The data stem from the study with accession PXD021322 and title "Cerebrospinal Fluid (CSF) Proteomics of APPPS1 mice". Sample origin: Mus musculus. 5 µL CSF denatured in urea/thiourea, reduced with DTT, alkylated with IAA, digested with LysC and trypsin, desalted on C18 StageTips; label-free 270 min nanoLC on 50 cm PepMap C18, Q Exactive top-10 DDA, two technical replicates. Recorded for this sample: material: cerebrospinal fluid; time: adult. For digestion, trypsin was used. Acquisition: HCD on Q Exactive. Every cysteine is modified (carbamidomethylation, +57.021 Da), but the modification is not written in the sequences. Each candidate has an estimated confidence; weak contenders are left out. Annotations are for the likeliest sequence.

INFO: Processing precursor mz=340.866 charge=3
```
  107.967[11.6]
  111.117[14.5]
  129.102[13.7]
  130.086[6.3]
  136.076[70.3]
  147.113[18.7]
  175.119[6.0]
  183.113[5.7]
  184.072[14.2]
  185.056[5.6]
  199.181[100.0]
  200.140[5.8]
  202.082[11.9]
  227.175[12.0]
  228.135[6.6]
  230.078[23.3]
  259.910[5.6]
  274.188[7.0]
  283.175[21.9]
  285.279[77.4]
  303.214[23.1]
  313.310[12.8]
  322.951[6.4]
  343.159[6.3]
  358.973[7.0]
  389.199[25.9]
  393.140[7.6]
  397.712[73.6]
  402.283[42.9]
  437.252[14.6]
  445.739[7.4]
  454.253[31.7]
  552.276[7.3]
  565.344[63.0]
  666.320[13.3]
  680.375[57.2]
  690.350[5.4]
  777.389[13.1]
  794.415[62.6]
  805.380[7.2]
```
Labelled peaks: y1-H2O = 129.102, y1-NH3 = 130.086, immonium Y = 136.076, y1 = 147.113, a2 = 199.181, IN-CO internal = 200.140, ND-CO internal = 202.082, b2 = 227.175, IN internal = 228.135, ND internal = 230.078, y4 2+ = 283.175, y2 = 303.214, IND internal = 343.159, y6-NH3 2+ = 389.199, NDY internal = 393.140, y6 2+ = 397.712, y3 = 402.283, y7-NH3 2+ = 445.739, y7 2+ = 454.253, y4 = 565.344, y5 = 680.375, y6-NH3 = 777.389, y6 = 794.415
Candidate sequences:
1. LINDYVRK (confidence 99%)
Theoretical neutral mass: 1019.5764 Da | Matched intensity: 76% | Bonds covered: 7 of 7 | Measured neutral mass: 1019.576 Da | Stretches of unproven order: none